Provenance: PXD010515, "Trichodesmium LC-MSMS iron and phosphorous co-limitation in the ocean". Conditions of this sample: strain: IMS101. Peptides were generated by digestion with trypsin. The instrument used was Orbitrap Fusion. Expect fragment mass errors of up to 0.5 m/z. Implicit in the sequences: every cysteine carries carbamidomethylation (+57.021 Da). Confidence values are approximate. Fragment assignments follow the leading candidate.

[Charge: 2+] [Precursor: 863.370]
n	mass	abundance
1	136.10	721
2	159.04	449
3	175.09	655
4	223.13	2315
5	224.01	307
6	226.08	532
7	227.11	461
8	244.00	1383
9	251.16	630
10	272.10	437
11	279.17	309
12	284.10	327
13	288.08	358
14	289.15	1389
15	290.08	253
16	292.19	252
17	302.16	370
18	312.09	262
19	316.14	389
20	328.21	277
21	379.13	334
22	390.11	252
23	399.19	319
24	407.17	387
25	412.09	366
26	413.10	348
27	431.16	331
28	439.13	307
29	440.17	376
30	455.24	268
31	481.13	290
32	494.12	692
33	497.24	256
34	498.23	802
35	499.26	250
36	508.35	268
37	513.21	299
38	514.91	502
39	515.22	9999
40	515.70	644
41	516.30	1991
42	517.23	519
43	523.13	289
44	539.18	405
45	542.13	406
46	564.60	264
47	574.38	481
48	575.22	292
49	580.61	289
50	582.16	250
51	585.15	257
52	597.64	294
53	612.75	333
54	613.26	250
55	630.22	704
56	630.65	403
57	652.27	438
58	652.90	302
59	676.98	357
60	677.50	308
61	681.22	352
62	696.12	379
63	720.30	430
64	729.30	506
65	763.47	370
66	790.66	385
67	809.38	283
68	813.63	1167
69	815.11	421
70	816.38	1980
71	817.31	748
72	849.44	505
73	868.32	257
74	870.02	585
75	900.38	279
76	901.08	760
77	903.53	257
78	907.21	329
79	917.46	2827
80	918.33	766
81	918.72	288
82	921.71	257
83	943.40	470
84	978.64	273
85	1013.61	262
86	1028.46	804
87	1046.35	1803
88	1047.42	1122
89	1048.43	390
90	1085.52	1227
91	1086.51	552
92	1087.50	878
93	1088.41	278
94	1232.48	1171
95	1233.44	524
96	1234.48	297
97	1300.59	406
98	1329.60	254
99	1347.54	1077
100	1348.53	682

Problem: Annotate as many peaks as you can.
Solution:
y1	175.09
y2	289.15
y4	515.22
y5	630.22
y6	729.30
y7	816.38
y8	917.46
y9	1046.35
y10	1232.48
y11	1347.54
b2	251.16
b3	379.13
b4	494.12
b6	809.38
y2-NH3	272.10
y4-H2O	497.24
y4-NH3	498.23
y5-NH3	613.26
y8-NH3	900.38
y9-H2O	1028.46
y11-H2O	1329.60
a2	223.13
a5	652.27
imm Y	136.10
imm W	159.04
y4-NH3+i	499.26
y7+i	817.31
y8+i	918.33
y9+i	1047.42
y10+i	1233.44
y11+i	1348.53

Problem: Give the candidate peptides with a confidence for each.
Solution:
* SYQDWETSVDPENR, 0.99